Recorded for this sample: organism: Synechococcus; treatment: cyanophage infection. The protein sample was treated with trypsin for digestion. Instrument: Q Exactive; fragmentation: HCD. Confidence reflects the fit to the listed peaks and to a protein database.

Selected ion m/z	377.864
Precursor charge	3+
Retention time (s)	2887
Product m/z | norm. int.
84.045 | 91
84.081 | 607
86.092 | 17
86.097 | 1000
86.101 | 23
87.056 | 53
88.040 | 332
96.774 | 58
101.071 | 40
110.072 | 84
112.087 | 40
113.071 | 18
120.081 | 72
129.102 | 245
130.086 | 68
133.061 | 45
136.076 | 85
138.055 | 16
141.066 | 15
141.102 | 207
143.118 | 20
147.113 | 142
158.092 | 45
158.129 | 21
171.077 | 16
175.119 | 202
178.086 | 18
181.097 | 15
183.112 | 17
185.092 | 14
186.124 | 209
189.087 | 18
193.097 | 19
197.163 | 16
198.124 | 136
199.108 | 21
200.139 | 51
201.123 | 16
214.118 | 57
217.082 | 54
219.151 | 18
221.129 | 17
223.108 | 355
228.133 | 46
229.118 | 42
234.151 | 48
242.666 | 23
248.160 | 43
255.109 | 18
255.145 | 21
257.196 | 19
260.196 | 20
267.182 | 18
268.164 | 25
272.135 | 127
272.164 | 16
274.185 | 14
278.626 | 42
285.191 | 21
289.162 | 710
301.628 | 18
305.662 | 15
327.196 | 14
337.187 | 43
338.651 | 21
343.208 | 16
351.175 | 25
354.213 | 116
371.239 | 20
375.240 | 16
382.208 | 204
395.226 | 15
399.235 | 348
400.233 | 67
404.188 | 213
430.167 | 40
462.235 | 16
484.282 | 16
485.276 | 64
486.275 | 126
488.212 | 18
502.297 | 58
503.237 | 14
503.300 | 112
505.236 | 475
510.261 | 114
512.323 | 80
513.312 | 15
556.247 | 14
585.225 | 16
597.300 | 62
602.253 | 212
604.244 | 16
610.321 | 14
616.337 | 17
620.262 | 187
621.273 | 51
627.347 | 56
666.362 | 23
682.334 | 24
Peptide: [Carbamidomethyl]-KVNIDTDNR
P(correct): 70%
Runners-up: K[Carbamidomethyl]VNIDTDNR (prob. 20%)
Observed mass: 1130.570 Da
Fragment assignments for the leading candidate: Imm-K-NH3 84.081, Imm-L/I 86.097, Imm-N 87.056, Imm-D 88.040, Imm-R-NH3 112.087, y1-NH3+ 158.092, a1+ 158.129, y1+ 175.119, b1+ 186.124, internal-DT-CO 189.087, internal-NI-CO 200.139, internal-ID-CO 201.123, internal-VN 214.118, internal-DT 217.082, internal-NI 228.133, internal-ID 229.118, a2+ 257.196, b2-H2O+ 267.182, b2-NH3+ 268.164, y2-NH3+ 272.135, b2+ 285.191, y2+ 289.162, y5-H2O++ 301.628, b5-NH3++ 305.662, a3+ 371.239, b3-NH3+ 382.208, b3+ 399.235, y3+ 404.188, y4-NH3+ 488.212, y4+ 505.236, b4+ 512.323, y5-H2O+ 602.253, b5-NH3+ 610.321, y5+ 620.262, b5+ 627.347